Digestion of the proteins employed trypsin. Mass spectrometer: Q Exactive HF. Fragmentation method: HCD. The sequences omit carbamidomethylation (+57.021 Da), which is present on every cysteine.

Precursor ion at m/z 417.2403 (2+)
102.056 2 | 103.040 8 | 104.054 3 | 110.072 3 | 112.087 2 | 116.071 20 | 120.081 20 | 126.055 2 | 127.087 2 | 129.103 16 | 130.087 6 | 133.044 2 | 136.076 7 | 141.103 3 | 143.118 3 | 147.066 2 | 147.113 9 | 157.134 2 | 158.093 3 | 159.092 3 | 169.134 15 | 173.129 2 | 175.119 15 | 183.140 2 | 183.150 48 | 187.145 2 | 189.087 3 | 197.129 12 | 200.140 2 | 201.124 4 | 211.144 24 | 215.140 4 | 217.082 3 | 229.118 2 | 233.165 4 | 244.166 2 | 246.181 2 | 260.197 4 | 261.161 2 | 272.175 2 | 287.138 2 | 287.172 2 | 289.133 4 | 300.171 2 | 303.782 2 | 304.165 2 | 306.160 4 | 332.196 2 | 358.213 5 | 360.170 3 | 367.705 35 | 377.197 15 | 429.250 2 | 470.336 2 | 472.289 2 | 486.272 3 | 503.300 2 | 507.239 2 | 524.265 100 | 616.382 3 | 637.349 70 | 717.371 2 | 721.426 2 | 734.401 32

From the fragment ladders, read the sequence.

Converting the precursor at m/z 417.2403 (2+) to neutral mass gives 832.466 Da.

y ladder as read from the C-terminus, with water plus a proton (19.018) as the base:
y1 175.119: +156.101 = R
y2 306.160: +131.041 = M
y3 377.197: +71.037 = A
y4 524.265: +147.068 = F
y5 637.349: +113.084 = L/I
y6 734.401: +97.052 = P
Last y -> MH+ (whole peptide): 99.07 = V

The peptide in the match is VPLFAMR, at 832.463 Da by calculation. The steps do not tell L from I, so the letters chosen there are not shown by the ladders.

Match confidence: firm, 99%
Explained peaks: y1 at 175.119, y2 at 306.160, y3 at 377.197, y4 at 524.265, y5 at 637.349, y6 at 734.401, y6²⁺ at 367.705, b2 at 197.129, y1-NH3 at 158.093, y2-NH3 at 289.133, y3-NH3 at 360.170, y4-NH3 at 507.239, y6-NH3 at 717.371, a2 at 169.134, int. PL-CO at 183.150, int. PL at 211.144, int. LF-CO at 233.165, int. LF at 261.161, int. LFA at 332.196, int. PLF at 358.213, int. PLFA at 429.250, immonium M at 104.054, immonium R-NH3 at 112.087, immonium F at 120.081